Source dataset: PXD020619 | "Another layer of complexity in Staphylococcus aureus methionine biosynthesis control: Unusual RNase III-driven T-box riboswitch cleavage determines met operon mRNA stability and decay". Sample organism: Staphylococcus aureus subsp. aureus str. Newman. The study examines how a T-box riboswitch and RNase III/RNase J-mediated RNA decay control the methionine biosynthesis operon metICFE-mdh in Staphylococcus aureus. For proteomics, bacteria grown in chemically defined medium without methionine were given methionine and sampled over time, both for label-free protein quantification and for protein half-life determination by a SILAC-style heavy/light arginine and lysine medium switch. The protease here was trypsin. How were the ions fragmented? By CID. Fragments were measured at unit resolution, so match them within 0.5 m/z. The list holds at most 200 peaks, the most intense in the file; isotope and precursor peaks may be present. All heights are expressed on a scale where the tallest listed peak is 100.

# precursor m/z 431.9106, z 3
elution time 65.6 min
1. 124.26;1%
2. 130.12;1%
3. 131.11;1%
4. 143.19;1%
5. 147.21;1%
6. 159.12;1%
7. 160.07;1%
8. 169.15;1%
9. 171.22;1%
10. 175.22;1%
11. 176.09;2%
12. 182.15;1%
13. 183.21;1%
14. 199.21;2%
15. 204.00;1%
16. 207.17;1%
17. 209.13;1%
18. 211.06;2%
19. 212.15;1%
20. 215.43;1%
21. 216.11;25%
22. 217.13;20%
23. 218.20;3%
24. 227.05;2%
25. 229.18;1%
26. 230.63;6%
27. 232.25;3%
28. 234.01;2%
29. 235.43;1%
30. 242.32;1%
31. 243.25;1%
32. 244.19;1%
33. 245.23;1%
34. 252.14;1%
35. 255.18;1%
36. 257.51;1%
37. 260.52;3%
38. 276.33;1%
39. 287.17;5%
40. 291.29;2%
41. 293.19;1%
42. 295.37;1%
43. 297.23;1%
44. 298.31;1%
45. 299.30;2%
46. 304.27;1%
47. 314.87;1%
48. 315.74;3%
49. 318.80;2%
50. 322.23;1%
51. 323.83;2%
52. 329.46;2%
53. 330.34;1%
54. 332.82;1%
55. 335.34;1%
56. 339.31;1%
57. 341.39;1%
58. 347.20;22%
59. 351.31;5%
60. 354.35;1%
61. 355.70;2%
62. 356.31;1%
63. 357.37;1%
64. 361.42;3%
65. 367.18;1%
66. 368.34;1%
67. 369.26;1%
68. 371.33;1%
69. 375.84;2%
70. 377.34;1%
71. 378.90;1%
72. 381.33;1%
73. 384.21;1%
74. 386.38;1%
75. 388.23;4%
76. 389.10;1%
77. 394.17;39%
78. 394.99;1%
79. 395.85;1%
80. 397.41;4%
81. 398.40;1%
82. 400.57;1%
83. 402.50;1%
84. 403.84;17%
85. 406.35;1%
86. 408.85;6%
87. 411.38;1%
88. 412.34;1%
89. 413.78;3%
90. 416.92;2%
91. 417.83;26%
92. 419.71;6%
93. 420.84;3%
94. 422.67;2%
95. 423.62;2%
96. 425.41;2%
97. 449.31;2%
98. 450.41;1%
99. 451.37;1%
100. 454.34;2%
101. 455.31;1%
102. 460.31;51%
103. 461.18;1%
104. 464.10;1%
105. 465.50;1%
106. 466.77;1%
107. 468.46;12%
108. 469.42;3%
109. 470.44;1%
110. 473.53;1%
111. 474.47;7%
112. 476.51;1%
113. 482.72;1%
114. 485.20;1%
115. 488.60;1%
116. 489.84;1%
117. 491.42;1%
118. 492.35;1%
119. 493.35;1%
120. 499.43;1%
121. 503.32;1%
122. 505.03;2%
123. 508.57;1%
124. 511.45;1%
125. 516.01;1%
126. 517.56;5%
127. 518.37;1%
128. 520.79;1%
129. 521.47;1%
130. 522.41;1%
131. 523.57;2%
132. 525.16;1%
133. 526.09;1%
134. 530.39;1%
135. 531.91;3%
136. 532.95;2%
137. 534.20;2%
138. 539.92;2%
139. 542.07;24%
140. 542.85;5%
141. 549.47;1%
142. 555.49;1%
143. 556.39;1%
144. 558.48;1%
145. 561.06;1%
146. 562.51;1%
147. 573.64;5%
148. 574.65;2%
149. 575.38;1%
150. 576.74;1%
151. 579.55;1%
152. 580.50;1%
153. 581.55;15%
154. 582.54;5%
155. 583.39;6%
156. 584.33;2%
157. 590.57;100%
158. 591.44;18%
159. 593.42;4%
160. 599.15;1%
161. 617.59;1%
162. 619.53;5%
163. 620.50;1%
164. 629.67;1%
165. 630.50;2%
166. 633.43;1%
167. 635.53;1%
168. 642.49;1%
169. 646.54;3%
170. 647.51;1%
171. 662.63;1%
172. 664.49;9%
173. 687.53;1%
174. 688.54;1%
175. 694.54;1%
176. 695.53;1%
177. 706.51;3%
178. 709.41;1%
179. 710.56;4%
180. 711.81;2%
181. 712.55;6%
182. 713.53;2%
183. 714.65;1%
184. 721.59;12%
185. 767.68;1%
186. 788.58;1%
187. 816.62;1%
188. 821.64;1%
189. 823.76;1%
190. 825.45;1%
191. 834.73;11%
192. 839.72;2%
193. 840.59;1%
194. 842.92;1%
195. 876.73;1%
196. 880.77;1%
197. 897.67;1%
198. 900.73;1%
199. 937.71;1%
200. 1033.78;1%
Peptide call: SKTLYAGIIDGR
Assignment confidence: almost certain
Modified residues: none | Molecular formula: C57H96N16O18 | Calculated mass: 1292.7089 Da | Bonds covered: 7 of 11 | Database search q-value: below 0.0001 | Source protein: 5-methyltetrahydropteroyltriglutamate--homocysteine methyltransferase (metE, A6QE38) | Protein positions: 278-289
Fragment annotation:
- 216.11: b(2) or b(4)++
- 232.25: y(2)
- 315.74: y(6)++
- 347.20: y(3)
- 351.31: y(7)++
- 361.42: b(7)++
- 417.83: b(8)++
- 460.31: y(4)
- 461.18: y(4) M+1
- 474.47: b(9)++
- 539.92: y(10)++
- 573.64: y(5)
- 574.65: y(5) M+1
- 593.42: b(5)
- 630.50: y(6)
- 664.49: b(6)
- 721.59: b(7)
- 834.73: b(8)